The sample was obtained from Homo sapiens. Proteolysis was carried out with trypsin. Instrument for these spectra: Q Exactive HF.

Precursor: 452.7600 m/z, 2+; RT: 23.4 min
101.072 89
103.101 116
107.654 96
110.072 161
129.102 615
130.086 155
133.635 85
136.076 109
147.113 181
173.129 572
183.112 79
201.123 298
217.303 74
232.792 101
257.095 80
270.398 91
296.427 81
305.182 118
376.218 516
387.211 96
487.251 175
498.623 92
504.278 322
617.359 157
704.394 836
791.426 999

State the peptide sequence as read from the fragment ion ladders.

Precursor m/z 452.7600, charge 2+, neutral mass 903.505 Da.

y ladder (C-terminus first), start = water + proton (19.018):
y1 147.113: +128.095 = K
y3 305.182: +158.069 = possibly A + S, or G + T (order not shown)
y4 376.218: +71.036 = A
y5 504.278: +128.060 = Q
y6 617.359: +113.081 = L/I
y7 704.394: +87.035 = S
y8 791.426: +87.032 = S
Delta (MH+ - last y): 113.09 = L/I

Partial sequence: LSSLQA[158.069]K. Each L may be isoleucine.

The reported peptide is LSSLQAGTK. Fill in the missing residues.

158.069 = GT (calculated 158.069)
The peptide's calculated mass is 903.503 Da.

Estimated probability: 0.99
Ion assignments: immonium Q = 101.072; y1-18 = 129.102; y1-17 = 130.086; y1 = 147.113; a2 = 173.129; b2-18 = 183.112; b2 = 201.123; y3 = 305.182; y4 = 376.218; y8-18^2+ = 387.211; y5-17 = 487.251; y5 = 504.278; y6 = 617.359; y7 = 704.394; y8 = 791.426